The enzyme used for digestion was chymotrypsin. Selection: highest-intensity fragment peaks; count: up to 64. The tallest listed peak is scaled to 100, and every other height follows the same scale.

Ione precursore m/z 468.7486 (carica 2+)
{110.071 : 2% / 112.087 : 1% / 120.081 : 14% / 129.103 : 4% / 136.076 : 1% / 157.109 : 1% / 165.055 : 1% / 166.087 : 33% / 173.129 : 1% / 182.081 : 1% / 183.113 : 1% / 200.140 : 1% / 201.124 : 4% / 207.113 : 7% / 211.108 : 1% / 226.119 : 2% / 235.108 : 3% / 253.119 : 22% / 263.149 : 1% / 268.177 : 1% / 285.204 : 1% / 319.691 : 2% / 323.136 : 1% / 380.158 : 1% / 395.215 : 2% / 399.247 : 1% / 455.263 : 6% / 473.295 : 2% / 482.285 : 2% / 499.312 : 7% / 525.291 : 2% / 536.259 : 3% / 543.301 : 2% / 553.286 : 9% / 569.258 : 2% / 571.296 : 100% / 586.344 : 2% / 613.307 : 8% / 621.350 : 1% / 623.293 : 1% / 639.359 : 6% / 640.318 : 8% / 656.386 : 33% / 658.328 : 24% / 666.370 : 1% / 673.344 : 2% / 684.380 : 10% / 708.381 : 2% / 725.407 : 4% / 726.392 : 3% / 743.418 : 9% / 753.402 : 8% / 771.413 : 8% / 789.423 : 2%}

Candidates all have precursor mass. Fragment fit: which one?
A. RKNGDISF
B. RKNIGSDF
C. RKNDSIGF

A, namely RKNGDISF.

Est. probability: 99%
Ion assignments:
m/z 571.296: b5
m/z 656.386: a6
m/z 166.087: y1
m/z 253.119: y2
m/z 120.081: immonium F
m/z 684.380: b6
m/z 743.418: a7
m/z 553.286: b5-H2O
m/z 753.402: b7-H2O
m/z 771.413: b7
m/z 201.124: internal-IS
m/z 235.108: y2-H2O
m/z 543.301: a5
m/z 112.087: immonium R-NH3
m/z 173.129: internal-IS-CO
m/z 399.247: b3
m/z 666.370: b6-H2O
m/z 268.177: b2-NH3
m/z 285.204: b2
m/z 183.113: internal-IS-H2O